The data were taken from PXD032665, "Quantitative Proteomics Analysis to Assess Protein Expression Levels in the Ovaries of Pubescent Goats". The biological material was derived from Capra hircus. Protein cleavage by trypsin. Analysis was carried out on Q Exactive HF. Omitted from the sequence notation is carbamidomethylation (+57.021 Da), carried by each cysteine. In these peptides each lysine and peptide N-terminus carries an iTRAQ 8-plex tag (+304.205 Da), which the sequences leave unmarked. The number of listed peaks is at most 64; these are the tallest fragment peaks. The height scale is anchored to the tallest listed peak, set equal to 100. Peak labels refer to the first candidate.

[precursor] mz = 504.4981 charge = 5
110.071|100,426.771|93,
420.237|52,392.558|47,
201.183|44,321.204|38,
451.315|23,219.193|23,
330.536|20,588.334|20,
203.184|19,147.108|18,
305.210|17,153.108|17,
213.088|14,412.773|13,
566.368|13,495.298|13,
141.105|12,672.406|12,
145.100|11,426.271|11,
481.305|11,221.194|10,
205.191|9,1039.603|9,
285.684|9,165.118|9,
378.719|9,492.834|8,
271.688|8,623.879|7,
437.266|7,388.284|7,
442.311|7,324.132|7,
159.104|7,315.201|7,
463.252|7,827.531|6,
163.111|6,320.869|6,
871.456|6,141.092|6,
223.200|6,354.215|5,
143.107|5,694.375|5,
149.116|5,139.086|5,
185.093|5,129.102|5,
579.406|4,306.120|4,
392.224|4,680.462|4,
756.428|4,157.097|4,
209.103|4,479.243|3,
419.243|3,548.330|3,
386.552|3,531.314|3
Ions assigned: 451.315 (y1 +K) | 442.311 (y2(2+) +K) | 492.834 (y3(2+) +T) | 566.368 (y4(2+) +F) | 623.879 (y5(2+) +D) | 672.406 (y6(2+) +P) | 420.237 (b1 +D) | 426.771 (b2(2+) +K) | 495.298 (b3(2+) +H) | 330.536 (b3(3+)) | 354.215 (b4(3+) +A) | 588.334 (b5(2+) +D) | 392.558 (b5(3+)) | 694.375 (b7(2+) +PD) | 463.252 (b7(3+)) | 756.428 (y8-H2O(2+)) | 185.093 (internal DP-CO) | 209.103 (internal HA) | 213.088 (internal DP) | 110.071 (imm(H)) | 305.210 (tag ion)
Rank 1: DKHADPDFTKK
Certainty: very strong
Other possibilities: none found
Chemical formula: C85[13C]28H184N28[15N]4O31
Precursor error: -3.4 ppm
Bonds covered: 10 of 10
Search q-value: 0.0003
Neutral mass: 2517.454 Da